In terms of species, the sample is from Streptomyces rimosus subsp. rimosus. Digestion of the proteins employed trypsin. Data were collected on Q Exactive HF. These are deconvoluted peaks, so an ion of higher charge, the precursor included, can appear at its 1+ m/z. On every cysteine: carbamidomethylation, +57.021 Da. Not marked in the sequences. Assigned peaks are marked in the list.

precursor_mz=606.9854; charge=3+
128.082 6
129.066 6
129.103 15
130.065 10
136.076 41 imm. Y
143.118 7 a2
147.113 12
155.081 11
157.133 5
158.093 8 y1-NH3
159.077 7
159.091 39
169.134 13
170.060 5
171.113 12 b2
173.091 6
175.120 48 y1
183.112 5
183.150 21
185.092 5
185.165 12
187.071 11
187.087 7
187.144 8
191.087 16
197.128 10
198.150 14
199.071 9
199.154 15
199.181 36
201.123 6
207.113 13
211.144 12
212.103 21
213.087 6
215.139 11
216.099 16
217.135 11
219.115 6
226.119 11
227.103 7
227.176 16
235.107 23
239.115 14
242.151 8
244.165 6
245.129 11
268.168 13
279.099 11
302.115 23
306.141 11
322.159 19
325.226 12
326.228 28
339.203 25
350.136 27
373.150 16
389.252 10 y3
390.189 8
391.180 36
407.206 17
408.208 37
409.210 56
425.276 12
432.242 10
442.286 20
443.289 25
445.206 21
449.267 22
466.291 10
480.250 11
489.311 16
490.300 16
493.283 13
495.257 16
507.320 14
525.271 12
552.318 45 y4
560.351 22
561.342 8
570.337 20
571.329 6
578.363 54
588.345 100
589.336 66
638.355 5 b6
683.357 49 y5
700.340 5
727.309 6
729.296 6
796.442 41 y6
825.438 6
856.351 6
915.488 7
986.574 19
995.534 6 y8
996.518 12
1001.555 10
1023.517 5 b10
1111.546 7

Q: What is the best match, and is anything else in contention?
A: IGEPIQADAQLMYTLR, probability 0.99

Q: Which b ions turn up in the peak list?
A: b2, b6 and b10.

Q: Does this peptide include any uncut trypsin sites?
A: None present.